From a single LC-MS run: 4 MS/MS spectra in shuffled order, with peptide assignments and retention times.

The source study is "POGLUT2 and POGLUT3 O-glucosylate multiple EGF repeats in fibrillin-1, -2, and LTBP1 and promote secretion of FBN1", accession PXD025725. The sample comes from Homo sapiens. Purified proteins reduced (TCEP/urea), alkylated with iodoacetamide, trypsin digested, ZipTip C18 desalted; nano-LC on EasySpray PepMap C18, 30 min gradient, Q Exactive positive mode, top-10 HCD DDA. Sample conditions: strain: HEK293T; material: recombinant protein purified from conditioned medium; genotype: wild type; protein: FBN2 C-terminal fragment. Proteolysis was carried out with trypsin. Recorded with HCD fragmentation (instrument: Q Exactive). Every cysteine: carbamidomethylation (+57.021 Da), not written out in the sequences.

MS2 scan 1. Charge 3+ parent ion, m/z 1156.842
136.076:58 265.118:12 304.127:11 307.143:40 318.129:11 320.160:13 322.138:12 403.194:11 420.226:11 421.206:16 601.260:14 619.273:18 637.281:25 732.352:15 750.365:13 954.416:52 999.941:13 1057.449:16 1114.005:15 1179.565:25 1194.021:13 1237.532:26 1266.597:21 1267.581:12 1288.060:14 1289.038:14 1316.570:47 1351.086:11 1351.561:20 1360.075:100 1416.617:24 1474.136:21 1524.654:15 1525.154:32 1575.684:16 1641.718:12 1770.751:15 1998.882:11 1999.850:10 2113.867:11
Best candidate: VGYTTDISGTSCIDLDECSQSPKPCNYICK
Reliability: very strong, 99%
Fragment assignments: {"1360.075": "y23++", "136.076": "imm(Y)", "954.416": "y7", "1316.570": "y22++", "307.143": "y2", "1525.154": "b27++", "1237.532": "y20++", "1179.565": "y9", "637.281": "b6", "1416.617": "y24++", "1474.136": "y25++", "1266.597": "y10", "1351.561": "y23-NH3++", "619.273": "b6-H2O", "1057.449": "y17++", "421.206": "b4", "1114.005": "y18++", "732.352": "b7-H2O", "1524.654": "y26++", "1770.751": "y14", "1288.060": "y21++", "1194.021": "y19++", "320.160": "b3", "999.941": "y16++", "750.365": "b7", "1641.718": "y13", "322.138": "int GYT", "265.118": "int YT", "304.127": "int GYT-H2O", "2113.867": "y17", "420.226": "y3", "1351.086": "y23-H2O++", "1998.882": "y16", "403.194": "b4-H2O", "318.129": "int TTD"}
tR = 22.6 min

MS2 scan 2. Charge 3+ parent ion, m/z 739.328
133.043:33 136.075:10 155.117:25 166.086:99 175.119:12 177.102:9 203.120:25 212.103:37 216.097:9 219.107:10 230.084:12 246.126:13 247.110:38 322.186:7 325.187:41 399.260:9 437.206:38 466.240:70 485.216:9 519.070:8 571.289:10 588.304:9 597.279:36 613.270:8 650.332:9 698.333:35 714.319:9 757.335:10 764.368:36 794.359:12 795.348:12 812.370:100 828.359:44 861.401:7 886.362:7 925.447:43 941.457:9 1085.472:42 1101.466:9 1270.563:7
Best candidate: VM[Oxidation]PNLCTNGQCINTMGSFR
Reliability: very strong, 99%
Fragment assignments: {"812.370": "y7", "466.240": "y4", "925.447": "y8", "1085.472": "y9", "325.187": "int PNL", "247.110": "b2", "212.103": "int PN", "597.279": "y5", "698.333": "y6", "133.043": "imm(C(cam))", "175.119": "y1", "795.348": "y7-NH3", "794.359": "y7-H2O", "571.289": "b5", "216.097": "int TN", "485.216": "int PNLC", "1270.563": "y11", "322.186": "y2"}
tR = 20.9 min

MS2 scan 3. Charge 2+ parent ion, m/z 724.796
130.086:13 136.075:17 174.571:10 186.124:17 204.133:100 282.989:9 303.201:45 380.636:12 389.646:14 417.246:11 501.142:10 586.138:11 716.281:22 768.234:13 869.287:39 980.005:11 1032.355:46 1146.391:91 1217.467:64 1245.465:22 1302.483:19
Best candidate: RMCCCTYNVGK
Reliability: very strong, 99%
Fragment assignments: {"204.133": "y2", "1146.391": "b8", "1217.467": "a9", "1032.355": "b7", "303.201": "y3", "869.287": "b6", "716.281": "p-NH3++", "1245.465": "b9", "1302.483": "b10", "186.124": "y2-H2O", "136.075": "imm(Y)", "768.234": "b5", "130.086": "y1-NH3", "417.246": "y4"}
tR = 12.2 min

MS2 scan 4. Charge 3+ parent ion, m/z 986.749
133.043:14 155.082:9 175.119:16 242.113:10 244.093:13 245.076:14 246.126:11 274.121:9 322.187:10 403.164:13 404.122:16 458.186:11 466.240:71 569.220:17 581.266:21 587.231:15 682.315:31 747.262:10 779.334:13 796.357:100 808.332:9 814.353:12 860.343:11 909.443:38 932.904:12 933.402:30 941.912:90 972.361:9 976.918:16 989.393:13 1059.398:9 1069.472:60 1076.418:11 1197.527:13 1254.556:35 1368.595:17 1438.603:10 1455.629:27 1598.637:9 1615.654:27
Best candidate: EDVNECLESPGICSNGQCINTDGSFR
Reliability: very strong, 99%
Fragment assignments: {"796.357": "y7", "941.912": "y17++", "466.240": "y4", "1069.472": "y9", "909.443": "y8", "1254.556": "y11", "682.315": "y6", "933.402": "y17-NH3++", "1455.629": "y13", "1615.654": "y14", "581.266": "y5", "1368.595": "y12", "569.220": "b5-H2O", "404.122": "int NEC", "976.918": "y18-NH3++", "175.119": "y1", "587.231": "b5", "245.076": "b2", "133.043": "imm(C(cam))", "244.093": "int NE", "779.334": "y7-NH3", "403.164": "int ECL", "989.393": "b8", "1197.527": "y10", "932.904": "y17-H2O++", "458.186": "b4", "860.343": "b7", "246.126": "int CL-CO", "1076.418": "b9", "322.187": "y2", "1438.603": "y13-NH3", "747.262": "b6", "242.113": "int SPG", "1598.637": "y14-NH3", "155.082": "int PG", "1059.398": "b9-NH3", "808.332": "y14++", "972.361": "b8-NH3", "274.121": "int CL"}
tR = 21.7 min